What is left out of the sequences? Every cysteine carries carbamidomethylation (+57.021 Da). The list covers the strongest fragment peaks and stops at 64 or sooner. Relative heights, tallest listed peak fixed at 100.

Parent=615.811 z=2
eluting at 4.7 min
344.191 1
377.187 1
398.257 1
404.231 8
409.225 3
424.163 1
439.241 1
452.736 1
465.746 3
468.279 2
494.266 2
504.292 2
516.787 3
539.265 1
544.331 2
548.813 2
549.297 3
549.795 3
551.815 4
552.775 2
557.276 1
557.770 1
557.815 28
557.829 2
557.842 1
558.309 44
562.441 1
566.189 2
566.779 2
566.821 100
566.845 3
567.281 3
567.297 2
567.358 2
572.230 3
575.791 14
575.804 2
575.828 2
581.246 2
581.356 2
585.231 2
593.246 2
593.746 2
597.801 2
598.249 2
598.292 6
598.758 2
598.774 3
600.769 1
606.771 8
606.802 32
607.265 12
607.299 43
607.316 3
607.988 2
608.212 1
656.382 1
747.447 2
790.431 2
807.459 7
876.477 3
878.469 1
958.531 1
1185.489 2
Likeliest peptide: QKS[Phospho]PEIHRR
Estimated confidence: 0.99
Calculated monoisotopic mass: 1229.6030 Da | Share of listed intensity explained: 49% | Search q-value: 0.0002 | Protein's organism: Homo sapiens
Annotation: 468.279 y3; 581.356 y4; 807.459 y6; 404.231 y6^2; 424.163 b3; 790.431 y6-NH3; 876.477 y7-H3PO4; 958.531 b8-H3PO4; 566.821 precursor-H3PO4^2; 606.802 precursor-H2O^2; 607.299 precursor-NH3^2

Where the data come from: The sample was sourced from Homo sapiens. Experimental condition: strain: HEK293T; material: cell lysate; extract: TiO2 phosphopeptide enrichment. Digestion was done with trypsin.